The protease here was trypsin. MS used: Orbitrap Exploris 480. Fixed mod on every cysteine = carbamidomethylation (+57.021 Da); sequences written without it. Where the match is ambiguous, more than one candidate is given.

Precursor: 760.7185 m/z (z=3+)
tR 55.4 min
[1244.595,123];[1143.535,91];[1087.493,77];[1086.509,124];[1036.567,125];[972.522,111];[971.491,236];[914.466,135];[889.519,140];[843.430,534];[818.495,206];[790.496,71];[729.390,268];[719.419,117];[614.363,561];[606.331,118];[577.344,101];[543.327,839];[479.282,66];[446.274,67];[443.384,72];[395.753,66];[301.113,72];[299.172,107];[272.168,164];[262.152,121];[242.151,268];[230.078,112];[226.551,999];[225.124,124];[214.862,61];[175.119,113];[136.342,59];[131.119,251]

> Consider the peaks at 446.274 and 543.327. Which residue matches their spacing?
Delta = 97.053; match: proline (P) (residue mass 97.053).

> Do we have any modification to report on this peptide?
Yes. Reportable: oxidation on M10.

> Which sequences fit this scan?
LQGLGHLVAM[+15.9949]TGDGANDAPALSR
Assignment confidence: near certain, 99%

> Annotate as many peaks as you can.
175.119  y1
225.124  b2-NH3
230.078  ND internal
242.151  b2
262.152  y2
272.168  y5++
299.172  b3
301.113  AND internal
446.274  y4
543.327  y5
606.331  b6
614.363  y6
719.419  b7
729.390  y7
790.496  a8
818.495  b8
843.430  y8
889.519  b9
914.466  y9
971.491  y10
1036.567  b10
1086.509  y11
1143.535  y12
1244.595  y13

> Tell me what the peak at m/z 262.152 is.
Ion y2 is the peak at m/z 262.152: the last 2 residues (SR), charge 1+.